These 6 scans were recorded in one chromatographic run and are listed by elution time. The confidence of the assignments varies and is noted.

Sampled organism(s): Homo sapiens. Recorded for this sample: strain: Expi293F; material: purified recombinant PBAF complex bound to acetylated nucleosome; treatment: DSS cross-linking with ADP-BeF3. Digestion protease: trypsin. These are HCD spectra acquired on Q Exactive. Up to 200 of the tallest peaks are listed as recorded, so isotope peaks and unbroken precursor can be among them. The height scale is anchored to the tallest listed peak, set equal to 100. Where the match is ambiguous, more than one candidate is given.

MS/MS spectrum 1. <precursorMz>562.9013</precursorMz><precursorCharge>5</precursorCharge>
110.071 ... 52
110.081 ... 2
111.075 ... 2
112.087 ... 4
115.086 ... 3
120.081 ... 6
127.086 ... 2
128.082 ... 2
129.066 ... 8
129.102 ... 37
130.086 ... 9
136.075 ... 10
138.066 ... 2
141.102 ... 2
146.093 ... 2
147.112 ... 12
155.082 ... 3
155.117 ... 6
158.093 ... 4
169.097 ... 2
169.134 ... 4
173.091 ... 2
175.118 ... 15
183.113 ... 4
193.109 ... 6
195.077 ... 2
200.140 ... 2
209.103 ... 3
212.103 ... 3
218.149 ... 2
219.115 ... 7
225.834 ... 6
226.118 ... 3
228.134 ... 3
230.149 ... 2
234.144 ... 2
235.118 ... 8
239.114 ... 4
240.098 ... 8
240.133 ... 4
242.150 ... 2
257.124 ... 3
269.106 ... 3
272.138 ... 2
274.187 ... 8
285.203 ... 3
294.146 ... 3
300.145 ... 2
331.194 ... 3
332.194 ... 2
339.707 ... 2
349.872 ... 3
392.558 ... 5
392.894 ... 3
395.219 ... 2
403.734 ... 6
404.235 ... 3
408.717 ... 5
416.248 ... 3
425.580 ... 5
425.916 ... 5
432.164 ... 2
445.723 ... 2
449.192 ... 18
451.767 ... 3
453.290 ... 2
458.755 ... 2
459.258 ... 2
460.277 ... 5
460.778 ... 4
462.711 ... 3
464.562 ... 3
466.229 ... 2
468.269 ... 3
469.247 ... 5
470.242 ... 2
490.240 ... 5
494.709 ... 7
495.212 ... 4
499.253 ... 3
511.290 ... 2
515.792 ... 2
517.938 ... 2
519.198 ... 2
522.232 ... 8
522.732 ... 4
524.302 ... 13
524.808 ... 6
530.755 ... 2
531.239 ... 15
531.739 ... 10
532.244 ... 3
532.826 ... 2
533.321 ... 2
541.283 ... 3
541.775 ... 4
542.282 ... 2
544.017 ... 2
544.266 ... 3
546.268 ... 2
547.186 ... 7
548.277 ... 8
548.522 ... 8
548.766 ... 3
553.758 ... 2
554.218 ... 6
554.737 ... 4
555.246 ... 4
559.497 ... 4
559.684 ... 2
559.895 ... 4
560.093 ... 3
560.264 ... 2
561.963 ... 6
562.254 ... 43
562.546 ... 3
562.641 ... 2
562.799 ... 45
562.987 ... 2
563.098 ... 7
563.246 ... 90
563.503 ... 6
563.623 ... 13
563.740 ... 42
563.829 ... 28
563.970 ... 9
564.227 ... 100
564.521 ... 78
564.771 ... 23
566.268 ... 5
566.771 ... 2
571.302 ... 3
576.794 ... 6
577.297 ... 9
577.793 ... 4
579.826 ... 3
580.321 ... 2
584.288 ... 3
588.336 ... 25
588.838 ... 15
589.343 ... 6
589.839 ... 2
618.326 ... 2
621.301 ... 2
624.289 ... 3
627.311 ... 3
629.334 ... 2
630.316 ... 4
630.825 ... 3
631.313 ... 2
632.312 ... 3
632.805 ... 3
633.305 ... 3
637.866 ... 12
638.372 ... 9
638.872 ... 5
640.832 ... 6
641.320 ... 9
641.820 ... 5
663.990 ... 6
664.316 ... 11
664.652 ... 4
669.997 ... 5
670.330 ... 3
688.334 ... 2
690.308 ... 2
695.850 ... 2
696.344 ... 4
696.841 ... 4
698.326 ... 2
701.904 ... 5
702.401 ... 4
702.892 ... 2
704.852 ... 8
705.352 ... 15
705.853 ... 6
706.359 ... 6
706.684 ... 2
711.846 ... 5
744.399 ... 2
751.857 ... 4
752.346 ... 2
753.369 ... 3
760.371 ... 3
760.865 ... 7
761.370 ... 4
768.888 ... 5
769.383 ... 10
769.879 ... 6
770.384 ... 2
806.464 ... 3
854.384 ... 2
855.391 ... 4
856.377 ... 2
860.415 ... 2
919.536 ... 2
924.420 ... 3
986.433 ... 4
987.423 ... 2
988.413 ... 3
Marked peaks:
imm. H	110.071
imm. H M+1	111.075
imm. R-NH3	112.087
y1-H2O	129.102
y1-NH3	130.086
y1	147.112
y2-H2O	200.140
y2	218.149
b2	285.203
b6-NH3 2+	331.194
b6 2+	339.707
b9 3+	349.872
b10 3+	392.558
b10 3+ M+1	392.894
b7-NH3 2+	395.219
b7 2+	403.734
b7 2+ M+1	404.235
b11 3+	425.580
b11 3+ M+1	425.916
b8-NH3 2+	451.767
b4	453.290
b8 2+	460.277
b8 2+ M+1	460.778
b12 3+	468.269
y4	469.247
y12 3+	470.242
b9-NH3 2+	515.792
b9 2+	524.302
b9 2+ M+1	524.808
b5-NH3	533.321
y9 2+	541.283
parent-NH3 5+	559.497
y10 2+	576.794
b10-NH3 2+	579.826
y5	584.288
b10 2+	588.336
b10 2+ M+1	588.838
b10 2+ M+2	589.343
y11-NH3 2+	632.312
b11 2+	637.866
b11 2+ M+1	638.372
b11 2+ M+2	638.872
y11 2+	640.832
y12-NH3 2+	696.344
y12-NH3 2+ M+1	696.841
b12 2+	701.904
b12 2+ M+1	702.401
y12 2+	704.852
y13-NH3 2+	760.371
y13 2+	768.888
y13 2+ M+1	769.383
y13 2+ M+2	769.879
y13 2+ M+3	770.384
b7	806.464
b8	919.536
Likeliest peptide: KRPAPQQIQQVQQQAVQNRN(deam)HNAK (prob. 50%); KRPAPQQIQQVQQQAVQN(deam)RNHNAK (prob. 25%); KRPAPQQIQQVQQQAVQNRNHN(deam)AK (prob. 10%); KRPAPQQIQQVQQQAVQ(deam)NRNHNAK (prob. 10%)
These differ only in where the modification sits.
Protein's organism: Homo sapiens

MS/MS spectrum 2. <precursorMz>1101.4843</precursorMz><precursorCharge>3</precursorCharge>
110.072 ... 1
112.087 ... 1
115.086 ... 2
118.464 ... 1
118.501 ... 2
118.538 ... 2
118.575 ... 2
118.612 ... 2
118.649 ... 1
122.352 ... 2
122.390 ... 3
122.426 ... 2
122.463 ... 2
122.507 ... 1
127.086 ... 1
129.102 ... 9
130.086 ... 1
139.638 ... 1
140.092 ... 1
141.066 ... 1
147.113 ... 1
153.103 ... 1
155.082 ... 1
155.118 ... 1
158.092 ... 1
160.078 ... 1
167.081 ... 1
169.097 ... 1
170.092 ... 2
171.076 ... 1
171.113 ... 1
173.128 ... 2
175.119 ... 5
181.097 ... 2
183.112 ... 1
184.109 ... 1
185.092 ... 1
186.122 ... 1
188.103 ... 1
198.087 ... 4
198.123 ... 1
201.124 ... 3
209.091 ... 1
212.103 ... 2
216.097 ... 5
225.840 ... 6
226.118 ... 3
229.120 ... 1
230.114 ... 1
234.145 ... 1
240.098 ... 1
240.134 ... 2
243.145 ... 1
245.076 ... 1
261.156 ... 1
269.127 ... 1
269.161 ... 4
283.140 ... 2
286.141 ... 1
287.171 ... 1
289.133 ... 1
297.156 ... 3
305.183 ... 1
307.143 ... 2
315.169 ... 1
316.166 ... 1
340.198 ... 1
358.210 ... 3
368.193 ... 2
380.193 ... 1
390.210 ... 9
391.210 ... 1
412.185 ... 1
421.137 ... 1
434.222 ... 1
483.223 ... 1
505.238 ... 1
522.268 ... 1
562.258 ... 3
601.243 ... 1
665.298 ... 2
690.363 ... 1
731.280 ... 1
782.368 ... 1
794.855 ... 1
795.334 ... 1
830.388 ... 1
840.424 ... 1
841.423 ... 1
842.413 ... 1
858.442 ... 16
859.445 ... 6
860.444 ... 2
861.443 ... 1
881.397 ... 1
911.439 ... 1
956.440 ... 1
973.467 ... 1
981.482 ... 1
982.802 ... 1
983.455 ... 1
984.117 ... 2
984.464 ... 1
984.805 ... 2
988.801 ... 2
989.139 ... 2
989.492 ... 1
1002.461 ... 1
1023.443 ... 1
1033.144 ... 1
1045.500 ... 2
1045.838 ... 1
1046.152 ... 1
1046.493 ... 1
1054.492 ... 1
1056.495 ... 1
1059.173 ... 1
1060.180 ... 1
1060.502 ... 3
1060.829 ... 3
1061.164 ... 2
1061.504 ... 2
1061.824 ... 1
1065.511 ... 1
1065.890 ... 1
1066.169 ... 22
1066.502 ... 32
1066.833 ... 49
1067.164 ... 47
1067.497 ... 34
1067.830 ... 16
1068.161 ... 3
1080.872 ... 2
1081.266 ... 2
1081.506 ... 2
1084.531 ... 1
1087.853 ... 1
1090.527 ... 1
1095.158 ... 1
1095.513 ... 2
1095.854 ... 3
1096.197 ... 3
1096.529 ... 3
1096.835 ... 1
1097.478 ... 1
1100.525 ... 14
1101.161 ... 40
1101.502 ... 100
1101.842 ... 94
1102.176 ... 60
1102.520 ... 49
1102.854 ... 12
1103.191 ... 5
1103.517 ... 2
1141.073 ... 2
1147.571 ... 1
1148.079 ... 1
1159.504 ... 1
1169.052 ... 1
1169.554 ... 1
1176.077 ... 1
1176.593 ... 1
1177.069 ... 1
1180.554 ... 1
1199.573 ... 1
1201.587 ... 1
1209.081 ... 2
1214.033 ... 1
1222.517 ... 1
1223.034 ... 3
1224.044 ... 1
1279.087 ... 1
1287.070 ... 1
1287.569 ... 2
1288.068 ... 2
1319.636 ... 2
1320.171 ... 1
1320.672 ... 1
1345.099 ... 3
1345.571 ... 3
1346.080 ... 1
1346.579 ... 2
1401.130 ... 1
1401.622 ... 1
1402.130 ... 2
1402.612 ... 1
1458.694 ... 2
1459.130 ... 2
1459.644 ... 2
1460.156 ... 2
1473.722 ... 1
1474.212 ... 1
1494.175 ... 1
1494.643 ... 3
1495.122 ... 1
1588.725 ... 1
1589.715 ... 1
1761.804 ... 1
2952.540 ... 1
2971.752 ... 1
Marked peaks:
imm. R-NH3	112.087
y1-NH3	158.092
y1	175.119
a3	188.103
b3-H2O	198.087
int. TAG-H2O	212.103
b3	216.097
int. TAG	230.114
int. GGK	243.145
int. VAD	286.141
a4	287.171
b4-H2O	297.156
b4	315.169
b5-H2O	368.193
y3	390.210
y3 M+1	391.210
b6-H2O	483.223
y4	505.238
y5	562.258
y15 2+	794.855
y16 2+	830.388
y8-H2O	840.424
y8-NH3	841.423
y8	858.442
y8 M+1	859.445
y8 M+2	860.444
y8 M+3	861.443
y9-NH3	956.440
y9	973.467
y23-H2O 2+	1214.033
y23 2+	1223.034
y27 2+	1459.130
y27 2+ M+1	1459.644
y27 2+ M+2	1460.156
y28 2+	1494.643
y15	1588.725
y15 M+1	1589.715
Likeliest peptide: GGTVADLDEQ(-nh3)DEETVTAGGKEDEDPAKGDQSR (prob. 35%); anything else (prob. 65%)

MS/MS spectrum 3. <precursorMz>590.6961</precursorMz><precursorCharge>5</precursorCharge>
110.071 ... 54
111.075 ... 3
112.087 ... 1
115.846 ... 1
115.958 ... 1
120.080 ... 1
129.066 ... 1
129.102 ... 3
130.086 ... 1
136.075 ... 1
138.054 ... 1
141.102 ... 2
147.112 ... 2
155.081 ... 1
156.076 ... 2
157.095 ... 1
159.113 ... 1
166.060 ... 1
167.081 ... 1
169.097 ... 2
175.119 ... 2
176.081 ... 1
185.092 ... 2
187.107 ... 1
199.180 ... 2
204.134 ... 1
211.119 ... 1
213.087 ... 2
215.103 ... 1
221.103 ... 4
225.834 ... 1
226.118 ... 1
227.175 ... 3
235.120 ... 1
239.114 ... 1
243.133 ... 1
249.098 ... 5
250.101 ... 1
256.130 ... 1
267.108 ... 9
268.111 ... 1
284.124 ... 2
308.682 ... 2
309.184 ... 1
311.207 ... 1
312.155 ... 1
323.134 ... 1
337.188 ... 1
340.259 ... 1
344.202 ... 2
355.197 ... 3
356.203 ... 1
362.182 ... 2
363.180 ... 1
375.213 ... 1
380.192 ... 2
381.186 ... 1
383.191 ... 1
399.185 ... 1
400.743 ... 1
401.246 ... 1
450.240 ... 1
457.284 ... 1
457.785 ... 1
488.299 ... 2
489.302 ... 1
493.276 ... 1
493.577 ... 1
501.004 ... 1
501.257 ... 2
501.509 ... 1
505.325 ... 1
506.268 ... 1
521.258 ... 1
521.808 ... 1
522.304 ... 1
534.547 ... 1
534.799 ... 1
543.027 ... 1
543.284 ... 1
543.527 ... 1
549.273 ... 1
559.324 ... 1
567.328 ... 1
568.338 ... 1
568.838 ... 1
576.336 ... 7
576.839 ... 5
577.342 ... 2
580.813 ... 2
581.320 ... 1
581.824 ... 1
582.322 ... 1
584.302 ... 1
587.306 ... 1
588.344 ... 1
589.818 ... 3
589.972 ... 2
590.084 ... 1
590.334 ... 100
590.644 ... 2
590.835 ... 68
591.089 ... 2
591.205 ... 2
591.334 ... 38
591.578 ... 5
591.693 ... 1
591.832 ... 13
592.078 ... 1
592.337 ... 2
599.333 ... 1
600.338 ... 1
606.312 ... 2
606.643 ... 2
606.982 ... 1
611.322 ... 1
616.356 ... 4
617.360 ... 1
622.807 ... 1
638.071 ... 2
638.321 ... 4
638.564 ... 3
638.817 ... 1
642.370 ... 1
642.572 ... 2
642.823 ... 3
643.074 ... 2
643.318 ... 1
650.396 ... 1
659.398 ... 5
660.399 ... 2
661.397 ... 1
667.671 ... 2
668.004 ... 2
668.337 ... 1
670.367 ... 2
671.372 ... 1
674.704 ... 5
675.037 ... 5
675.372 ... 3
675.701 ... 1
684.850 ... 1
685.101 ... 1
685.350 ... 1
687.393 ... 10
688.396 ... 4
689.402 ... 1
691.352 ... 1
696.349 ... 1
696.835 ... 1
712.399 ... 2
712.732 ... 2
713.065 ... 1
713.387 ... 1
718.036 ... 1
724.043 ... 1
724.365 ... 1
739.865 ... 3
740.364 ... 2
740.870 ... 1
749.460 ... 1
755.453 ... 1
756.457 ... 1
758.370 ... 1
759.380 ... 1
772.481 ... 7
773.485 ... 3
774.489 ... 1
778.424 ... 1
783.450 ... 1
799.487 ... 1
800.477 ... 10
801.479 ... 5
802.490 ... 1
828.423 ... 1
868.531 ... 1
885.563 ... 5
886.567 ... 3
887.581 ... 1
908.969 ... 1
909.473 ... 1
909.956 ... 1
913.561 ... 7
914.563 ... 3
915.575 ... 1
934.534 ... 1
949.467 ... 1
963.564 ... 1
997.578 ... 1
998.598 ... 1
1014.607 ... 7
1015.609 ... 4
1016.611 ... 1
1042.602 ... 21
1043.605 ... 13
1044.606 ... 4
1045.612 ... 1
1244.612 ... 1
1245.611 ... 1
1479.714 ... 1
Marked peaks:
imm. H	110.071
imm. H M+1	111.075
imm. R-NH3	112.087
imm. F	120.080
y1	175.119
a2	187.107
b2	215.103
int. PAG	226.118
int. SPA	256.130
b3-H2O	284.124
int. VSPA	355.197
int. VSPA M+1	356.203
b4-H2O	383.191
int. DSVP	399.185
y13 3+	493.577
y4	587.306
y17 3+	606.312
y17 3+ M+1	606.643
y17 3+ M+2	606.982
y11 2+	622.807
y19 3+	667.671
y19 3+ M+1	668.004
y19 3+ M+2	668.337
y13 2+	739.865
y13 2+ M+1	740.364
y13 2+ M+2	740.870
y6	758.370
y6 M+1	759.380
y17 2+	908.969
y17 2+ M+1	909.473
b10	949.467
y11	1244.612
y11 M+1	1245.611
Likeliest peptide: VDSVPD(-h2o)VSPAPSPAGIPHGSQTIGNHFQR (prob. 10%); VDSVPDVS(-h2o)PAPSPAGIPHGSQTIGNHFQR (prob. 10%); VDS(-h2o)VPDVSPAPSPAGIPHGSQTIGNHFQR (prob. 10%); VDSVPDVSPAPS(-h2o)PAGIPHGSQTIGNHFQR (prob. 10%); anything else (prob. 60%)
These differ only in where the modification sits.

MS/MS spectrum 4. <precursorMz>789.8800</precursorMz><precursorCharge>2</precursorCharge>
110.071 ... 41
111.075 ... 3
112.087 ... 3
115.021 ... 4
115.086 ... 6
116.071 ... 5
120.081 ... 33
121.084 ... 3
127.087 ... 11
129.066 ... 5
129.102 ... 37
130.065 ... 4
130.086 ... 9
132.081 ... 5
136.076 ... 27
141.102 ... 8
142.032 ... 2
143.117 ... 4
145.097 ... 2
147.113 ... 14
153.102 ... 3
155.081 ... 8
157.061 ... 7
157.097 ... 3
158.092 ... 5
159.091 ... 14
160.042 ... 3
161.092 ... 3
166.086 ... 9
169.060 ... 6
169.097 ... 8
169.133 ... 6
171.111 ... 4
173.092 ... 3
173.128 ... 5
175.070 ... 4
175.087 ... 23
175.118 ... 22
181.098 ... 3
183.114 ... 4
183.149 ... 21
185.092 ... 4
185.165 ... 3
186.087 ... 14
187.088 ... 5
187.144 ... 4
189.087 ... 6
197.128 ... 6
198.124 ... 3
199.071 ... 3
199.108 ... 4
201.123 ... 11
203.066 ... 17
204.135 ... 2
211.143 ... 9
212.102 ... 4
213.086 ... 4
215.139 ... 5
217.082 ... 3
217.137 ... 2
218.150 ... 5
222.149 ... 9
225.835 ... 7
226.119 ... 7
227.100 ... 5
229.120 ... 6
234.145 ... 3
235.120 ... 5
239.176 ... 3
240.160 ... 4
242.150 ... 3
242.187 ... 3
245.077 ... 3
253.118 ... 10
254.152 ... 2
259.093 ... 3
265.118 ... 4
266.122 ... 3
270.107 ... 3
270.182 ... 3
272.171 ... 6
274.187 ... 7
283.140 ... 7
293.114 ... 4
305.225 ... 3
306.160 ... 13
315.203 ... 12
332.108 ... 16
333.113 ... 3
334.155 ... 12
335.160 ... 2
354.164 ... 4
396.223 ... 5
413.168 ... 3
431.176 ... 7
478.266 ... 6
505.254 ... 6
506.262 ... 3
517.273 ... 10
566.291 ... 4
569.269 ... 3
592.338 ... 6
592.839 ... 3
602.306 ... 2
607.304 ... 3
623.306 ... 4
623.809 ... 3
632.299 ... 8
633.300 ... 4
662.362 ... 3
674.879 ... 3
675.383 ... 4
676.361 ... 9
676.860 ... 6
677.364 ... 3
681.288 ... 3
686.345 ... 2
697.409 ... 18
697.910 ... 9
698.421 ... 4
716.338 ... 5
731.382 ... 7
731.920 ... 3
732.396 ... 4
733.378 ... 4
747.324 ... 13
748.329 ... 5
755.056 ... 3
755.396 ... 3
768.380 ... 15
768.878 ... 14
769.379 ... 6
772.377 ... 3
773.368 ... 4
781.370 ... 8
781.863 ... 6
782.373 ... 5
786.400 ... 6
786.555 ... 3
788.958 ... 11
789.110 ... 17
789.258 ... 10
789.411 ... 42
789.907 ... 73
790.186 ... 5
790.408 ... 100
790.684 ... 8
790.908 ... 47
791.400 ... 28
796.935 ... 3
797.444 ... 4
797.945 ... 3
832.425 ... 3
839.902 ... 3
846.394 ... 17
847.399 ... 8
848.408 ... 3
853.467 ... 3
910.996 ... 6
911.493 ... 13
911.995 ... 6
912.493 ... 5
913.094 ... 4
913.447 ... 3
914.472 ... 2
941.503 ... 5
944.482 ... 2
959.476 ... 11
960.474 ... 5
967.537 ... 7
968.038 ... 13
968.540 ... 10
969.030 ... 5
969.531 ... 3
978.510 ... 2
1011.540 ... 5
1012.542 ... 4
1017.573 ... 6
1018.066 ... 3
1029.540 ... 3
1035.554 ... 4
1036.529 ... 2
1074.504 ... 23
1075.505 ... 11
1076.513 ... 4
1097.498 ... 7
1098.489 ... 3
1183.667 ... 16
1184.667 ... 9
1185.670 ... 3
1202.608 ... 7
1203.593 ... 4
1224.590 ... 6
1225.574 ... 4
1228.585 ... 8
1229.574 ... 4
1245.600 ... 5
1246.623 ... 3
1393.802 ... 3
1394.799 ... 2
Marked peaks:
imm. R-NH3	112.087
imm. F	120.081
imm. F M+1	121.084
y1-NH3	158.092
imm. W	159.091
y1	175.118
y2	274.187
a2	306.160
b2	334.155
b2 M+1	335.160
b3	505.254
b3 M+1	506.262
y4	517.273
y10 2+	623.306
y10 2+ M+1	623.809
y5	632.299
y5 M+1	633.300
y11 2+	716.338
y6	747.324
y6 M+1	748.329
parent-NH3 2+	781.370
b6	832.425
y7	846.394
y7 M+1	847.399
y7 M+2	848.408
y8	959.476
y8 M+1	960.474
y9	1074.504
y9 M+1	1075.505
y9 M+2	1076.513
y10-NH3	1228.585
y10	1245.600
Likeliest peptide: FWK(carb)DIVDDNEVR (prob. 90%)
Modified residues: carbamylation on K3
Bonds covered: 10 of 11
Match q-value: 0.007
Protein's organism: Homo sapiens

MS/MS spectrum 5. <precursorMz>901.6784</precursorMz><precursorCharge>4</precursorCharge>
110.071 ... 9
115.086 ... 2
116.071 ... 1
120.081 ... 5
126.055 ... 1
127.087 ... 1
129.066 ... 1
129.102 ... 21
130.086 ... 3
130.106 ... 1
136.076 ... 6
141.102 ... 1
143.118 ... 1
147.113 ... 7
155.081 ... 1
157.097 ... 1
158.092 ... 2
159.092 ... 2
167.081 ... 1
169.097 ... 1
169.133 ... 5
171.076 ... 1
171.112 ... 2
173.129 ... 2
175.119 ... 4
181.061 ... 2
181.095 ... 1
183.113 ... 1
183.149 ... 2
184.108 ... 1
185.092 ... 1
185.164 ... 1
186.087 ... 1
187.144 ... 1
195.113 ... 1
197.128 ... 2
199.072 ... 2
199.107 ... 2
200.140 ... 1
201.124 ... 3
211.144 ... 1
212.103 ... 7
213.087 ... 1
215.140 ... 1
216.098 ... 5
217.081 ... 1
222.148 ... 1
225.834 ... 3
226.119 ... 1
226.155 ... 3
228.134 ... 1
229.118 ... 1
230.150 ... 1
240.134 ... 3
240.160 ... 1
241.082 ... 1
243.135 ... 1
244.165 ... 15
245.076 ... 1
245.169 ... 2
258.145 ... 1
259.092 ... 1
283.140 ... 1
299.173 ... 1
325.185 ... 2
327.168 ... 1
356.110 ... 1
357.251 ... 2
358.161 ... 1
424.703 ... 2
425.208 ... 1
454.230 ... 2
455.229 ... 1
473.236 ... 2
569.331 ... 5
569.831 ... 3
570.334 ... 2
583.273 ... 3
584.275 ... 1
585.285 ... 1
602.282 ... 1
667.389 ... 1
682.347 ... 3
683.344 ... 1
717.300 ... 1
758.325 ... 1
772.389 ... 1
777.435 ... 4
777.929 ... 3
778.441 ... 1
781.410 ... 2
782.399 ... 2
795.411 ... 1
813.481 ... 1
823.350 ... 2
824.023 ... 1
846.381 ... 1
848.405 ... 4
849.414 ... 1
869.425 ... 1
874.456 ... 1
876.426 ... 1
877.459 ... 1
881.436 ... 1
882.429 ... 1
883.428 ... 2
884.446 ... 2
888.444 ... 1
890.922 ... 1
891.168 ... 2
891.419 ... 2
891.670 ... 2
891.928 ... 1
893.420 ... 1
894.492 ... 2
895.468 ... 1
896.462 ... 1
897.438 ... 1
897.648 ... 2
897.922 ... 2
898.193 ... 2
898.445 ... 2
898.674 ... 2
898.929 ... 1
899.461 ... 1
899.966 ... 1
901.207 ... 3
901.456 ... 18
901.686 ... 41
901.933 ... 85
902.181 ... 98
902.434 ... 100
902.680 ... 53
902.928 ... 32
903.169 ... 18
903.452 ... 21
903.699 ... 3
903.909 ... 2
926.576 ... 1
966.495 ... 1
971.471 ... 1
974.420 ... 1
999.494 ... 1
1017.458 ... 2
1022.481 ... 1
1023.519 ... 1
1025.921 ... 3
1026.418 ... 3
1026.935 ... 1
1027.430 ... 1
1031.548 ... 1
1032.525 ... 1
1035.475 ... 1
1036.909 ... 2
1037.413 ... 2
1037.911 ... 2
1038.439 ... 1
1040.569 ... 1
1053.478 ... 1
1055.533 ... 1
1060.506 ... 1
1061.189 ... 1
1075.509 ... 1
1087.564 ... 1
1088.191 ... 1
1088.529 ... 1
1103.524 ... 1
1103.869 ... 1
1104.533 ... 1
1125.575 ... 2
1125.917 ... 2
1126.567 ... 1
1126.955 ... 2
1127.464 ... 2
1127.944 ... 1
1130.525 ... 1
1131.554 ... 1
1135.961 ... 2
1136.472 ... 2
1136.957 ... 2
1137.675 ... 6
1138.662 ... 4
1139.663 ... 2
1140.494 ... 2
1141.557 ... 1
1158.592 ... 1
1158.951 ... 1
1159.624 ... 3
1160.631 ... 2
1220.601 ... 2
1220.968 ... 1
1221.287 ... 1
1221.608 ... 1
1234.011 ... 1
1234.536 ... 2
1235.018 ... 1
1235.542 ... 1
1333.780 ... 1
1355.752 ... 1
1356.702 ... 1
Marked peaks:
y1-H2O	129.102
y1-NH3	130.086
y1-H2O M+1	130.106
y1	147.113
b2-NH3	199.072
b2	216.098
y2-H2O	226.155
y2	244.165
y2 M+1	245.169
int. PNI	325.185
b3-NH3	327.168
y3	357.251
int. EDL	358.161
int. PNIE	454.230
b4	473.236
y10 2+	569.331
y10 2+ M+1	569.831
y10 2+ M+2	570.334
int. PNIEE	583.273
int. PNIEE M+1	584.275
b5	602.282
y12 2+	667.389
b6	717.300
y7	813.481
parent-NH3 4+	897.438
y16 2+	899.461
y16 2+ M+1	899.966
b8	974.420
y18 2+	1022.481
b17 2+	1036.909
b17 2+ M+1	1037.413
b17 2+ M+2	1037.911
b19-H2O 2+	1126.955
b19-H2O 2+ M+1	1127.464
b19 2+	1135.961
b19 2+ M+1	1136.472
b21 2+	1234.011
y12	1333.780
Likeliest peptide: SQKEEDEQEDLTKDMEDPTPVPNIEEVVLPK, carrying a sodium ion in place of a proton (+21.982 Da) at an undetermined site (prob. 40%); anything else (prob. 60%)

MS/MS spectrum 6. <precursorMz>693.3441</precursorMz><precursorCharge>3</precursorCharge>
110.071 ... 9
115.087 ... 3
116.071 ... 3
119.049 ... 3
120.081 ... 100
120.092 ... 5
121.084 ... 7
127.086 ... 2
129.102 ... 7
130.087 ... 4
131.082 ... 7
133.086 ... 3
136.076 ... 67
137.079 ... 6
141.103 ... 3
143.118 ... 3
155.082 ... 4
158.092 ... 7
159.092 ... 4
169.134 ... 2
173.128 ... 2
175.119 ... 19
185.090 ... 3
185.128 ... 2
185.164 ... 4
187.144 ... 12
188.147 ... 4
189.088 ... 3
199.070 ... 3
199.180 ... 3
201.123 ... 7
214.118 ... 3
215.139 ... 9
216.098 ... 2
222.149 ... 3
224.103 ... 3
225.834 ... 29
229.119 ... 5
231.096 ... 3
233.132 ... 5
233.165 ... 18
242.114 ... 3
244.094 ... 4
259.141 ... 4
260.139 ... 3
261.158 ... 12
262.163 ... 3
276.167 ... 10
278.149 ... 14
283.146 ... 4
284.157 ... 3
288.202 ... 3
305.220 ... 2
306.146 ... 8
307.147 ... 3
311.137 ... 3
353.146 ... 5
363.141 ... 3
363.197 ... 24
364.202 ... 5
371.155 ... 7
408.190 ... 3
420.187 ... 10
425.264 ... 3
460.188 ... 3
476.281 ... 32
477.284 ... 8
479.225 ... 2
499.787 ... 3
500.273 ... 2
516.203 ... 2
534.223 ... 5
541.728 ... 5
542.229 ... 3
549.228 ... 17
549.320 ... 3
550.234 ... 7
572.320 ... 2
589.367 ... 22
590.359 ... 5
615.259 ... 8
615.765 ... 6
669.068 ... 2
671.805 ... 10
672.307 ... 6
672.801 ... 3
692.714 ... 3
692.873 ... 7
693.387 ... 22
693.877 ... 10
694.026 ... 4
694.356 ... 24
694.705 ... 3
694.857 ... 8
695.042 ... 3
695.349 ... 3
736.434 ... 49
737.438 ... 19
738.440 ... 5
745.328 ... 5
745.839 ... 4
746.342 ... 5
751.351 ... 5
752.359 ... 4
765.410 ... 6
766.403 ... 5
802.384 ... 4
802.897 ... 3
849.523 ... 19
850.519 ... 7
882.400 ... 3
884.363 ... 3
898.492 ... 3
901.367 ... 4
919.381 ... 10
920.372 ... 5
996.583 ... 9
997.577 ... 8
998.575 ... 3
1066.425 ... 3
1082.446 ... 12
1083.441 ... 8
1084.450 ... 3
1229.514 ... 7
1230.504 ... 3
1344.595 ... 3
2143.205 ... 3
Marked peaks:
imm. F	120.081
imm. F M+1	121.084
int. PG-CO	127.086
a1	131.082
imm. Y	136.076
imm. Y M+1	137.079
int. PG	155.082
y1-NH3	158.092
int. LS-CO	173.128
y1	175.119
int. ST	189.088
int. LS	201.123
int. NE-CO	216.098
int. PGS-H2O	224.103
int. FI-CO	233.165
int. PGS	242.114
int. NE	244.094
y2-NH3	259.141
int. FI	261.158
int. FI M+1	262.163
y2	276.167
a2	278.149
int. YF-CO	283.146
b2	306.146
b2 M+1	307.147
int. YF	311.137
y3	363.197
y3 M+1	364.202
int. EPGS	371.155
b3	420.187
y7 2+	425.264
y4	476.281
y4 M+1	477.284
int. PGSEY	534.223
b4	549.228
b4 M+1	550.234
y5	589.367
y6	736.434
y6 M+1	737.438
y6 M+2	738.440
y13 2+	765.410
y7	849.523
y7 M+1	850.519
b8-H2O	901.367
b8	919.381
y8	996.583
y8 M+1	997.577
y8 M+2	998.575
b9	1082.446
b9 M+1	1083.441
b9 M+2	1084.450
b10	1229.514
Likeliest peptide: (cam)-TFNEPGSEYFIFLLSTR (prob. 55%); anything else (prob. 45%)